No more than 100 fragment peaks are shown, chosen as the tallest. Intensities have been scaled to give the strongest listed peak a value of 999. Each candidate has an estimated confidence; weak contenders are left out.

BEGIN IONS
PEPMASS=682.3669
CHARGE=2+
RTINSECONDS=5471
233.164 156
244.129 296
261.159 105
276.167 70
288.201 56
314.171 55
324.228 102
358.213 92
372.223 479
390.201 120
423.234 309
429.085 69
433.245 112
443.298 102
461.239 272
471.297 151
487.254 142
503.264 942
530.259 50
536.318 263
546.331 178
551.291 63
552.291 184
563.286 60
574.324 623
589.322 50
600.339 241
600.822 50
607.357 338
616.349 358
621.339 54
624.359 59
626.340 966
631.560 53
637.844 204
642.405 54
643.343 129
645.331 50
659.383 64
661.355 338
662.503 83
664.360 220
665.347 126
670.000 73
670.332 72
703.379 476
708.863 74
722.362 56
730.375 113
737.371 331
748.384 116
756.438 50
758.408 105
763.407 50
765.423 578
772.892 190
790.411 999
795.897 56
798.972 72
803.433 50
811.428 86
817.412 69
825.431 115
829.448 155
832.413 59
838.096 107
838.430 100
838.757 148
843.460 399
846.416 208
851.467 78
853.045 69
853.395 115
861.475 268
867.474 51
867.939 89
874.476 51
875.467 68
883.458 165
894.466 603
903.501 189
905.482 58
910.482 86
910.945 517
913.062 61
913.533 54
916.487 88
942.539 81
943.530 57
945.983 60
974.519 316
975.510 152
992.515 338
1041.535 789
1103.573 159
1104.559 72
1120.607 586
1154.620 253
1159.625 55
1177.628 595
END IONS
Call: FLEALSSIMKGPA - 0.99
Modified residues: none
Calculated monoisotopic mass: 1362.7217 Da
Mass error: -1.8 ppm
Backbone bonds with an ion: 11 of 12
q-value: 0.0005
Precursor neutral mass: 1362.719 Da
Residues the ladder does not order: F1-L2
Explained peaks:
| m/z | ion |
|---|---|
| 233.164 | a2 |
| 244.129 | y3 |
| 261.159 | b2 |
| 314.171 | internal LEA |
| 372.223 | y4 |
| 390.201 | b3 |
| 433.245 | a4 |
| 461.239 | b4 |
| 503.264 | y5 |
| 546.331 | a5 |
| 552.291 | y11^2+ |
| 574.324 | b5 |
| 589.322 | b11^2+ |
| 616.349 | y6 |
| 637.844 | b12^2+ |
| 643.343 | b6-H2O |
| 661.355 | b6 |
| 703.379 | y7 |
| 730.375 | b7-H2O |
| 748.384 | b7 |
| 790.411 | y8 |
| 843.460 | b8-H2O |
| 861.475 | b8 |
| 903.501 | y9 |
| 992.515 | b9 |
| 1103.573 | y11 |
| 1120.607 | b10 |
| 1159.625 | b11-H2O |
| 1177.628 | b11 |

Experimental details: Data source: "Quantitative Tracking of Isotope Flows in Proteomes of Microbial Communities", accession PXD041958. The study develops a proteomic stable isotope probing method that identifies and quantifies 15N incorporation into thousands of proteins from microbial community samples. It was validated with acid mine drainage biofilm standards of known 15N enrichment and then used to follow 15N flow from established into regrowing biofilms over time. These runs are repeat injections of one dynamic SIP sample at the first time point. Sample conditions: organism: acid mine drainage microbial community; material: biofilm; time: time point 0; setting: laboratory bioreactor, 40 °C, aerobic. Digestion: trypsin. Peptides were fragmented with CID and the spectra were recorded on LTQ Orbitrap Velos.